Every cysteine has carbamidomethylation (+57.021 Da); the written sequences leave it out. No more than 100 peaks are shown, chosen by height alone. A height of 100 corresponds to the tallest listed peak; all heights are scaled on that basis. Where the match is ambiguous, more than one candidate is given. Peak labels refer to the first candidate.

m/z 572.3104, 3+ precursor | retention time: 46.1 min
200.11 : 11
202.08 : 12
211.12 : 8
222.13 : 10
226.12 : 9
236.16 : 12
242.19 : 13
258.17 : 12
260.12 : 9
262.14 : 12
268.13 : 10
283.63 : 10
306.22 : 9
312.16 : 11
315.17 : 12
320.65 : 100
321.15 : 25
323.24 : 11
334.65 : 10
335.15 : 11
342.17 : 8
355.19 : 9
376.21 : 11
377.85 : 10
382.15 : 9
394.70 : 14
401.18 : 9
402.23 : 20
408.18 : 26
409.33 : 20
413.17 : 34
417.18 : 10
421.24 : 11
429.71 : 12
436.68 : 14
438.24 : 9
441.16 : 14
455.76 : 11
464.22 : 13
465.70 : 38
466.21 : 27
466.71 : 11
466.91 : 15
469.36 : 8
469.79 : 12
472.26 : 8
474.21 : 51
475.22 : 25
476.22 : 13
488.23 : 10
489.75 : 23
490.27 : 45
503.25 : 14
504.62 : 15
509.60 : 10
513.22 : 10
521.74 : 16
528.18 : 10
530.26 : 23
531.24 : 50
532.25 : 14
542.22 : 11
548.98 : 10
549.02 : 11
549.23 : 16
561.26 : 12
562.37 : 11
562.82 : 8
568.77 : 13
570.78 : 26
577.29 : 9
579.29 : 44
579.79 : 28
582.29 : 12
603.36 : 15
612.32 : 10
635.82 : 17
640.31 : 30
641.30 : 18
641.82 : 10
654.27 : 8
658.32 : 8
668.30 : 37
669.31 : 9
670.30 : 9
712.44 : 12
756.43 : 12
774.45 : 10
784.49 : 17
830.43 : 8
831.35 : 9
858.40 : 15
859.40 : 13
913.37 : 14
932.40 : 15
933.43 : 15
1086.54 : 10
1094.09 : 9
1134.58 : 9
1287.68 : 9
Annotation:
474.21	b4
531.24	b5
668.30	b6
334.65	b6 2+
465.70	b8 2+
579.29	b10 2+
635.82	b11 2+
211.12	b2-NH3
513.22	b5-H2O
913.37	b8-NH3
469.36	int KVLK
532.25	b5 isotope
579.79	b10 2+ isotope
Top hit: ARMDGHFDKVLKQAV
Match probability: 99%
Calculated monoisotopic mass: 1713.8985 Da | Precursor error: +6.4 ppm | Backbone bonds with an ion: 6 of 14

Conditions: The peptides result from digestion with trypsin.